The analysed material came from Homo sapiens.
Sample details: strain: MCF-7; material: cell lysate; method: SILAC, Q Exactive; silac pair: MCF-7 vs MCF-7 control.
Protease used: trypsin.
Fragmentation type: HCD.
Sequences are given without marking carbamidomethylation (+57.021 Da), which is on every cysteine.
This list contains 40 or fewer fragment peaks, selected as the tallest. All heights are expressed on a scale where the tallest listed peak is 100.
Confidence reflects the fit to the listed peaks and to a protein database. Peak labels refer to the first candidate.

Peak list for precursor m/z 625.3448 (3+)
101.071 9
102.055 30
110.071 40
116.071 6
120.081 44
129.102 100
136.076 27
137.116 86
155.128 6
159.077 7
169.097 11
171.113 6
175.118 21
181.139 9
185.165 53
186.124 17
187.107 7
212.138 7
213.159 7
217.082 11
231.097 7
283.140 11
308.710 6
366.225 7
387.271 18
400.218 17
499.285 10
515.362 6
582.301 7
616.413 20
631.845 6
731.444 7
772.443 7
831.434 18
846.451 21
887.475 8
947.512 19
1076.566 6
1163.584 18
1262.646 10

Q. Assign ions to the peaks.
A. {"102.055": "Imm-E", "175.118": "y1+", "185.165": "a2+", "213.159": "b2+", "308.710": "y5++", "366.225": "y6++", "387.271": "y3+", "400.218": "internal VDGK", "515.362": "y4+", "582.301": "y10++", "616.413": "y5+", "631.845": "y11++", "731.444": "y6+", "831.434": "y15++", "846.451": "y7+", "947.512": "y8+", "1076.566": "y9+", "1163.584": "y10+", "1262.646": "y11+"}

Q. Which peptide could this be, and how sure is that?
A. IVDGKVVSETN(deam)DTKVLR (0.99)